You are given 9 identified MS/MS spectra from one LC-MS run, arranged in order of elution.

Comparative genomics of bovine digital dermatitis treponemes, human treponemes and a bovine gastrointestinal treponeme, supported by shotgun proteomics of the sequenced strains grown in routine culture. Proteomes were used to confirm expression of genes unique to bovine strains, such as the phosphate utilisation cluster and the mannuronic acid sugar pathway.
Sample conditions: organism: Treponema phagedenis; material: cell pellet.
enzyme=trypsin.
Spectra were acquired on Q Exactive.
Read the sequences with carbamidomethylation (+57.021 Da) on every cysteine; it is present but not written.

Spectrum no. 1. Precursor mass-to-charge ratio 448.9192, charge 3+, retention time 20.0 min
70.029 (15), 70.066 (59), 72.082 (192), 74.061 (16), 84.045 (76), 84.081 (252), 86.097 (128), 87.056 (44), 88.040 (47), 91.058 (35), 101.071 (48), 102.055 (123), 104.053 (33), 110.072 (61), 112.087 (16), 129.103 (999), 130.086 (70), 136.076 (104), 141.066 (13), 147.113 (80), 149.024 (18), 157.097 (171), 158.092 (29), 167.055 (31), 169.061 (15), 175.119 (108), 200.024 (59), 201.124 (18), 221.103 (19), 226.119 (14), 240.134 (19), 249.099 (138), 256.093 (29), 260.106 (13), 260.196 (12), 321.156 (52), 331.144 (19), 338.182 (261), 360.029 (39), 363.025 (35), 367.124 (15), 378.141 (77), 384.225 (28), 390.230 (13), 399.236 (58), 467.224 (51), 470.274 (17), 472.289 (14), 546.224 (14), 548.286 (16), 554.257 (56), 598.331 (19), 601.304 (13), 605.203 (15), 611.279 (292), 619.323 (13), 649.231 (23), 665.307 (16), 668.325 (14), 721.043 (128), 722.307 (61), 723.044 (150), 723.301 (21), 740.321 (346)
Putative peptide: RLEAQKAMQAAK - highly likely, 90%
Molecular formula: C56H101N19O17S
Explained intensity: 40%
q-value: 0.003
Fragment annotation: 74.061 y1(2+); 84.045 immonium E-18; 84.081 immonium K-17; 86.097 immonium L/I; 101.071 immonium Q; 102.055 immonium E; 104.053 immonium M; 112.087 immonium R-17; 129.103 y1-18; 130.086 y1-17; 147.113 y1; 201.124 y2-17; 390.230 b7-18(2+); 399.236 b3; 470.274 b4; 548.286 y5; 598.331 b5; 619.323 y6
Probably co-isolated: GVEGSEYR/2 at m/z 448.71, with 157.097 b2; 175.119 y1; 338.182 y2; 467.224 y3; 554.257 y4; 611.279 y5; 740.321 y6

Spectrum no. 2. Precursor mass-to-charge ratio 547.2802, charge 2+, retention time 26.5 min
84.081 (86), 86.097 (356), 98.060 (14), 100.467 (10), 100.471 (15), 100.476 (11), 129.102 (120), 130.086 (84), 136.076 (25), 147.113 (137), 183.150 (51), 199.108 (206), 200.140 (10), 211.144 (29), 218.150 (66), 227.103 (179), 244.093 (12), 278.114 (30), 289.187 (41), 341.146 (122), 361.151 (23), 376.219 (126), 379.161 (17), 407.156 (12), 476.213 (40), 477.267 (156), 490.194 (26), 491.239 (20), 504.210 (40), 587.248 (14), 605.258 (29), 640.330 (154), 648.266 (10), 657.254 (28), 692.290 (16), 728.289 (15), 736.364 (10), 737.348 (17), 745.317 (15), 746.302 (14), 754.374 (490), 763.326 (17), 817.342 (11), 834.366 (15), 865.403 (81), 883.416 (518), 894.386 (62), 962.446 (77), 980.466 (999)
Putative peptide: IPENYTSAAK - almost certain, 99%
Molecular formula: C48H76N12O17
Explained intensity: 91%
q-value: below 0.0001
Fragment annotation: 84.081 immonium K-17; 86.097 immonium L/I; 129.102 y1-18; 130.086 y1-17; 136.076 immonium Y; 147.113 y1; 183.150 a2; 199.108 internal PE-28; 200.140 y2-18; 211.144 b2; 218.150 y2; 227.103 internal PE; 244.093 internal EN; 278.114 internal NY; 289.187 y3; 341.146 internal PEN; 361.151 internal NYT-18; 376.219 y4; 379.161 internal NYT; 407.156 internal ENY; 477.267 y5; 504.210 internal PENY; 605.258 internal PENYT; 640.330 y6; 692.290 internal PENYTS; 736.364 y7-18; 737.348 y7-17; 754.374 y7; 865.403 y8-18; 883.416 y8; 980.466 y9

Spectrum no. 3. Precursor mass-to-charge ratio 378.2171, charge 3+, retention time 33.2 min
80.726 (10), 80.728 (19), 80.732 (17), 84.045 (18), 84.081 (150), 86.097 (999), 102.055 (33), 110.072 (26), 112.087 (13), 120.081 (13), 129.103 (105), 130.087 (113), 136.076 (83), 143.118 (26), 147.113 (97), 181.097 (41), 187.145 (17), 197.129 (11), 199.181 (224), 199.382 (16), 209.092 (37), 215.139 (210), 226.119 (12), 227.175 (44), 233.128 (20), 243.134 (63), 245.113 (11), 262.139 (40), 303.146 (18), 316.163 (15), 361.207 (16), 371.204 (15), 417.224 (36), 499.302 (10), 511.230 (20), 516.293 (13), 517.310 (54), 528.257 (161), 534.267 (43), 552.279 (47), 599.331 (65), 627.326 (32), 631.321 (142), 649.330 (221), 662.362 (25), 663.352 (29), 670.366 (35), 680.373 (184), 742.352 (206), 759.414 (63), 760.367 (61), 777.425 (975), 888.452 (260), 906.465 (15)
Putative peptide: LLEPYRVDK - almost certain, 99%
Molecular formula: C52H85N13O15
Explained intensity: 78%
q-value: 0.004
Fragment annotation: 84.045 immonium E-18; 84.081 immonium K-17; 86.097 immonium L/I; 102.055 immonium E; 112.087 immonium R-17; 129.103 y1-18; 130.087 y1-17; 136.076 immonium Y; 147.113 y1; 199.181 a2; 215.139 internal LE-28; 227.175 b2; 243.134 internal LE; 245.113 y2-17; 262.139 y2; 361.207 y3; 371.204 internal RVD; 417.224 internal PYR; 499.302 y4-18; 516.293 internal PYRV; 517.310 y4; 534.267 internal YRVD; 631.321 internal PYRVD; 662.362 y5-18; 663.352 y5-17; 680.373 y5; 759.414 y6-18; 777.425 y6; 888.452 y7-18; 906.465 y7

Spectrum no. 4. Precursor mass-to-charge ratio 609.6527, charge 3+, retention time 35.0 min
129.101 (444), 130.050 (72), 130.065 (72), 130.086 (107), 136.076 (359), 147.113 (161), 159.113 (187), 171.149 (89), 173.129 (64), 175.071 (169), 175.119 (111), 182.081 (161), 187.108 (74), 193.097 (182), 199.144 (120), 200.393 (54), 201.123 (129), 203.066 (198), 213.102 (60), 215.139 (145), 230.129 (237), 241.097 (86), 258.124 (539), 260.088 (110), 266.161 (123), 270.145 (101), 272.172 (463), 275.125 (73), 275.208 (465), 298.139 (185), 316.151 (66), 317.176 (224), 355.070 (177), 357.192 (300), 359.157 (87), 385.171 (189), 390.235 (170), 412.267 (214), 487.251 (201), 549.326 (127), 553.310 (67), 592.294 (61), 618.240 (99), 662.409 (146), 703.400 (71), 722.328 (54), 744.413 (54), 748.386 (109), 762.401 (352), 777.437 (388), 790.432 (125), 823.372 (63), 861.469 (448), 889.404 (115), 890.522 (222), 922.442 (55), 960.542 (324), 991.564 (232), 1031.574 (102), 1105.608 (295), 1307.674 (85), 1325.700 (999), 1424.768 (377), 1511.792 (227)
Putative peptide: DSLSVGYNTIDLHHKK - almost certain, 99%
Molecular formula: C80H127N23O26
Explained intensity: 53%
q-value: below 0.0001
Fragment annotation: 129.101 y1-18; 130.086 y1-17; 136.076 immonium Y; 147.113 y1; 159.113 internal SV-28; 173.129 internal SL-28; 175.071 a2; 187.108 internal SV; 201.123 internal SL; 203.066 b2; 215.139 internal TI; 266.161 internal HK; 275.125 internal HH; 275.208 y2; 298.139 b3-18; 316.151 b3; 385.171 b4-18; 412.267 y3; 549.326 y4; 553.310 y9(2+); 662.409 y5; 777.437 y6; 890.522 y7; 991.564 y8; 1105.608 y9; 1325.700 y11; 1424.768 y12; 1511.792 y13

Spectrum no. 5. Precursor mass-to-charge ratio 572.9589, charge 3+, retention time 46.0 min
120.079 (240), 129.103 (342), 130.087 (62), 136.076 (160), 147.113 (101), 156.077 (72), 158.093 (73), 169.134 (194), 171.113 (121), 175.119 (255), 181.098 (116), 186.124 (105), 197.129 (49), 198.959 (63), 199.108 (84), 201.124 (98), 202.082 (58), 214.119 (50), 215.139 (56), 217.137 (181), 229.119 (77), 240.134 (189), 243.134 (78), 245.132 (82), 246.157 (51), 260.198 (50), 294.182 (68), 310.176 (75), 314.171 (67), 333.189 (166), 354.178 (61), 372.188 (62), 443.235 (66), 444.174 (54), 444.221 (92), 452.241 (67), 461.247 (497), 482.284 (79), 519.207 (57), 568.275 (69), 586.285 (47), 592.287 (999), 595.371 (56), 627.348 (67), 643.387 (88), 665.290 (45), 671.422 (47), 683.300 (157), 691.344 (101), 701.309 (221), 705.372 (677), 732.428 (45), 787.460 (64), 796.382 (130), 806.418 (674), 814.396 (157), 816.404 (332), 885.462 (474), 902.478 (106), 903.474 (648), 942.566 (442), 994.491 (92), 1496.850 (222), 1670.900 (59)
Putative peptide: EKNVDDLPTLMQSAR - almost certain, 99%
Molecular formula: C71H121N21O26S
Explained intensity: 65%
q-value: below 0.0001
Fragment annotation: 158.093 y1-17; 171.113 internal PT-28; 175.119 y1; 181.098 internal PT-18; 186.124 internal NV-28; 197.129 internal TL-18; 199.108 internal PT; 201.124 internal DL-28; 214.119 internal NV; 215.139 internal TL; 229.119 internal DL; 240.134 b2-18; 246.157 y2; 333.189 y3; 354.178 b3-18; 372.188 b3; 443.235 y4-18; 444.174 internal NVDD; 444.221 y4-17; 452.241 y8(2+); 461.247 y4; 568.275 b5-18; 586.285 b5; 592.287 y5; 683.300 b6-18; 701.309 b6; 705.372 y6; 796.382 b7-18; 806.418 y7; 814.396 b7; 885.462 y8-18; 903.474 y8; 994.491 b9-18
Probably co-isolated: IMVEFSSPNTNKPLHLGHLR/4 at m/z 573.31, with 245.132 b2; 482.284 y4; 595.371 y5; 732.428 y6; 942.566 y8; 1496.850 y13; 1670.900 y15

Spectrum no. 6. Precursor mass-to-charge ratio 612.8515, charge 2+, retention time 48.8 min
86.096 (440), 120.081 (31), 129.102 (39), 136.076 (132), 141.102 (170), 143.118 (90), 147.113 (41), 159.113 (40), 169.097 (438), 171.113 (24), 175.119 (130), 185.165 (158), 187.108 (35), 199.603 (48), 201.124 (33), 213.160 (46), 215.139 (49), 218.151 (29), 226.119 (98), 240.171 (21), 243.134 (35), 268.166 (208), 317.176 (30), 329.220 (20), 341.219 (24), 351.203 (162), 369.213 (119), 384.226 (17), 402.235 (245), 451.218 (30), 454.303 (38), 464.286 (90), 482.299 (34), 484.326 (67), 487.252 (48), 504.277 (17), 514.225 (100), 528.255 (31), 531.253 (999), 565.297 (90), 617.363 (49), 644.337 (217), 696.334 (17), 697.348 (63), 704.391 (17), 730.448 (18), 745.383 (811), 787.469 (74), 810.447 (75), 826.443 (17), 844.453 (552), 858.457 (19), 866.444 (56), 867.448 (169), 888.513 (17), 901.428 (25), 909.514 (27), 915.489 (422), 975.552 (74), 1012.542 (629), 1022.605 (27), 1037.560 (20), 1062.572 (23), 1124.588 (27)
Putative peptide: VLPAVTIPGSDR - almost certain, 99%
Molecular formula: C54H93N15O17
Explained intensity: 72%
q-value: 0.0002
Fragment annotation: 86.096 immonium L/I; 141.102 internal PA-28; 143.118 internal AV-28; 169.097 internal PA; 171.113 internal AV; 175.119 y1; 185.165 a2; 201.124 internal VT; 213.160 b2; 215.139 internal TI; 268.166 internal PAV; 369.213 internal PAVT; 482.299 internal PAVTI; 514.225 y5-17; 531.253 y5; 644.337 y6; 745.383 y7; 826.443 y8-18; 844.453 y8; 915.489 y9; 1012.542 y10

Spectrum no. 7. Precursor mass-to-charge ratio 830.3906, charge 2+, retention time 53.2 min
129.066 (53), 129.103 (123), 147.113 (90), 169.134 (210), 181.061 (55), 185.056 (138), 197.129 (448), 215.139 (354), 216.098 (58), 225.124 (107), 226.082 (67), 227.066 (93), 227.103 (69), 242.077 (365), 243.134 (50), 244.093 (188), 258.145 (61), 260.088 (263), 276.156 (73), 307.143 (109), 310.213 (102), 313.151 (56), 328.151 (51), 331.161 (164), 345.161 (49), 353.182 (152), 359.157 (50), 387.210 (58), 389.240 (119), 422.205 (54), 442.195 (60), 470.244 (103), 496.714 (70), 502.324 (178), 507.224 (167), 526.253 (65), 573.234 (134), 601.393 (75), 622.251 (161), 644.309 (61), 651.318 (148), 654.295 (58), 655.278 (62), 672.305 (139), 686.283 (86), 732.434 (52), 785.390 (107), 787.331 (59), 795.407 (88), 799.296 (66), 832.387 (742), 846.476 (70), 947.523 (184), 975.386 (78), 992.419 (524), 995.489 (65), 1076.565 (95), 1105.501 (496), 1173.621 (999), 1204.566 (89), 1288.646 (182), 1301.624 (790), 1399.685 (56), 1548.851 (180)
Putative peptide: DSGVPVICPIDAECK - almost certain, 99%
Molecular formula: C69H114N18O25S2
Explained intensity: 54%
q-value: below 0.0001
Fragment annotation: 129.103 y1-18; 147.113 y1; 169.134 internal VP-28; 185.056 b2-18; 197.129 internal VP; 242.077 b3-18; 260.088 b3; 307.143 y2; 310.213 internal PVI; 331.161 a4; 359.157 b4; 470.244 internal PVIC; 496.714 y8(2+); 507.224 y4; 526.253 internal PIDAE; 622.251 y5; 651.318 y11(2+); 686.283 internal PIDAEC; 832.387 y7; 975.386 y8-17; 992.419 y8; 1105.501 y9; 1204.566 y10; 1301.624 y11
Probably co-isolated: EIQDPETNMVILEK/2 at m/z 829.92, with 243.134 b2; 276.156 y2; 389.240 y3; 502.324 y4; 601.393 y5; 732.434 y6; 846.476 y7; 947.523 y8; 1076.565 y9; 1173.621 y10; 1288.646 y11

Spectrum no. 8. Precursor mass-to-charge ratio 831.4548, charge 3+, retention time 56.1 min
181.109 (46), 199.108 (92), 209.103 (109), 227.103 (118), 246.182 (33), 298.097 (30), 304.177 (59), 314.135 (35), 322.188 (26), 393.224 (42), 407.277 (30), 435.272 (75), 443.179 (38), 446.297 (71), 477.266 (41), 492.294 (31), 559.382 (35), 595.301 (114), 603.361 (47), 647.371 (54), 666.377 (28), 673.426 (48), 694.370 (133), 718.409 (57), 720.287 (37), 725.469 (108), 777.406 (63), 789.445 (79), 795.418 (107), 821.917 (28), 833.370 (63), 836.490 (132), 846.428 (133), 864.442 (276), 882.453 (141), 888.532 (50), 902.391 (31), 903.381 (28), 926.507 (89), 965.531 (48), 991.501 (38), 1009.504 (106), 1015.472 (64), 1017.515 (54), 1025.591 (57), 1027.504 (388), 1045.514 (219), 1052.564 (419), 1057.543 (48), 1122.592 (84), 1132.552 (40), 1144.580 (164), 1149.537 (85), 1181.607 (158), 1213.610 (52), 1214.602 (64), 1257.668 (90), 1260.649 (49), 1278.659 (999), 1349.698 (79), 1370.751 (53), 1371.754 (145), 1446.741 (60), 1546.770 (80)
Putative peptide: HALAVNSATSGLLLSMHAAGITAGTK - highly likely, 90%
Molecular formula: C107H182N32O34S
Explained intensity: 19%
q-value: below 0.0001
Fragment annotation: 181.109 a2; 209.103 b2; 304.177 b3-18; 322.188 b3; 393.224 b4; 477.266 y5; 492.294 b5; 647.371 y7; 666.377 b14-17(2+); 718.409 y8; 789.445 y9; 926.507 y10; 991.501 b11-18; 1009.504 b11; 1057.543 y11; 1122.592 b12; 1144.580 y12; 1257.668 y13; 1370.751 y14
Probably co-isolated: ALLHCVTSYPAPESEYNLSLVK/3 at m/z 831.09, with 246.182 y2; 435.272 b4; 446.297 y4; 559.382 y5; 595.301 b5; 673.426 y6; 694.370 b6; 795.418 b7; 836.490 y7; 882.453 b8; 965.531 y8; 1045.514 b9; 1052.564 y9; 1181.607 y10; 1213.610 b11; 1278.659 y11; 1349.698 y12; 1446.741 y13

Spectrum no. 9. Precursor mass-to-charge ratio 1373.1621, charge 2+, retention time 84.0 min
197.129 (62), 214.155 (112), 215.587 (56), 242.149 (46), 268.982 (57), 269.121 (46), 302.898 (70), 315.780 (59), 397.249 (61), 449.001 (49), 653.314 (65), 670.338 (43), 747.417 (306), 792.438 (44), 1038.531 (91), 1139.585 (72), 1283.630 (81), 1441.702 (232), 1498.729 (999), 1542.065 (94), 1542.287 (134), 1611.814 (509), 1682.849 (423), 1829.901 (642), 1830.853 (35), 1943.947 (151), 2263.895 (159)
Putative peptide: QILEDAMDFALGGTGSTGSFPYGAALR - highly likely, 90%
Molecular formula: C121H185N31O40S
Explained intensity: 77%
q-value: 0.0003
Fragment annotation: 214.155 a2; 242.149 b2; 653.314 b6-17; 670.338 b6; 747.417 y7; 1038.531 y10; 1139.585 y11; 1283.630 y13; 1441.702 y15; 1498.729 y16; 1611.814 y17; 1682.849 y18; 1829.901 y19